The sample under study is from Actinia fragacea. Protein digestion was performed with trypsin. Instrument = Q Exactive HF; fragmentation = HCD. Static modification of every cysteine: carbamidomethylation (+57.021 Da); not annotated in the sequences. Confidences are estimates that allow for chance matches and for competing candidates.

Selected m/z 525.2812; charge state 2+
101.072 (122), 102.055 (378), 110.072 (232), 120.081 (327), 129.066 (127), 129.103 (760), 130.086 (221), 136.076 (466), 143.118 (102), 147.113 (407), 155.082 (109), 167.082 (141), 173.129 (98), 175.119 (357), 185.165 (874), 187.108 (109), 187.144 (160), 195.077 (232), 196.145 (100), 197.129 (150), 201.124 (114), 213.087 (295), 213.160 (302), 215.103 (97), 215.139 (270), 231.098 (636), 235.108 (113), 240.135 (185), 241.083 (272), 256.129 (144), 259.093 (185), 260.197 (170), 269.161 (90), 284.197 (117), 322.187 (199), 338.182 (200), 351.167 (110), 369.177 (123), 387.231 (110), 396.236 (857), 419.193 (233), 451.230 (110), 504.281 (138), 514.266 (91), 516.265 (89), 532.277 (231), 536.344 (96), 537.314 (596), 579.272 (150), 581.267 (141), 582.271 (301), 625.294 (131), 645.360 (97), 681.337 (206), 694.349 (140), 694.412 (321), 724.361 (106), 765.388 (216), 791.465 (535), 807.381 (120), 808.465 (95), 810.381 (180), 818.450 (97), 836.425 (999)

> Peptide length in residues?
Residues: 9.

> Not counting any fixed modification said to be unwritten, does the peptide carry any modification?
No, nothing to report.

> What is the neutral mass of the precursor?
1048.548 Da, which is the difference m/z − 1.00728 multiplied by 2.

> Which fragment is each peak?
a1 at 102.06 | y1-H2O at 129.10 | y1-NH3 at 130.09 | imm(Y) at 136.08 | y1 at 147.11 | a2 at 231.10 | b2-H2O at 241.08 | int(PGT) at 256.13 | b2 at 259.09 | y2 at 260.20 | y7-H2O^2 at 387.23 | y7^2 at 396.24 | int(PGTY) at 419.19 | int(PGTYI) at 532.28 | y4 at 536.34 | int(PGTYIL) at 645.36 | y6 at 694.41 | y7 at 791.47

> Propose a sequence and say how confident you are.
EEPGTYILK (confident)